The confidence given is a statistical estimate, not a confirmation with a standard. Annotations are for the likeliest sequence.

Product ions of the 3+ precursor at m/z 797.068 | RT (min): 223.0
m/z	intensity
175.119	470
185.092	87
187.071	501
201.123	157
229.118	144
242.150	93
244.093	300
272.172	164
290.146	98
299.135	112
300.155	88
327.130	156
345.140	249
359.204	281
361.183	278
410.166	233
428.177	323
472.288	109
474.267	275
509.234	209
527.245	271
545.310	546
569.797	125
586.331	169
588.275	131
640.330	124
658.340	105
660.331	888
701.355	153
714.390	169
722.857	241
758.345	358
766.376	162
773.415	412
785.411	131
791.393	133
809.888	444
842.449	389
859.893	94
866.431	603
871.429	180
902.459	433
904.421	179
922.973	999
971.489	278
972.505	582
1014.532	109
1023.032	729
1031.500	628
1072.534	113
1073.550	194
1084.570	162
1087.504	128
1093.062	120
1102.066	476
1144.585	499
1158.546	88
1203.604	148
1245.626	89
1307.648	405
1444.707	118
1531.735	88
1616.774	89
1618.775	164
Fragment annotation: 175.119 (y1); 290.146 (y2); 361.183 (y3); 474.267 (y4); 660.331 (y6); 773.415 (y7); 902.459 (y8); 1031.500 (y9); 1144.585 (y10); 1307.648 (y11); 1444.707 (y12); 722.857 (y12++); 1531.735 (y13); 766.376 (y13++); 972.505 (y17++); 1023.032 (y18++); 1073.550 (y19++); 1102.066 (y20++); 187.071 (b2); 244.093 (b3); 345.140 (b4); 1616.774 (b15); 1093.062 (y20-H2O++); 327.130 (b4-H2O); 428.177 (b5-H2O); 527.245 (b6-H2O); 791.393 (p-NH3+++); 201.123 (int. TV); 229.118 (int. ID); 300.155 (int. IDA)
Putative peptide: DAGTTVVITSHYLEEIDALADR
Reliability: high
Formula: C103H165N27O38
Matched intensity: 56%
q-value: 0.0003
Order not fixed by the main ion series: D1-A2, V6-T9, D17-A18

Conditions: Sample details: organism: Synechococcus; treatment: cyanophage infection. The proteins were cleaved with trypsin. The instrument was Q Exactive, and the fragmentation method was HCD.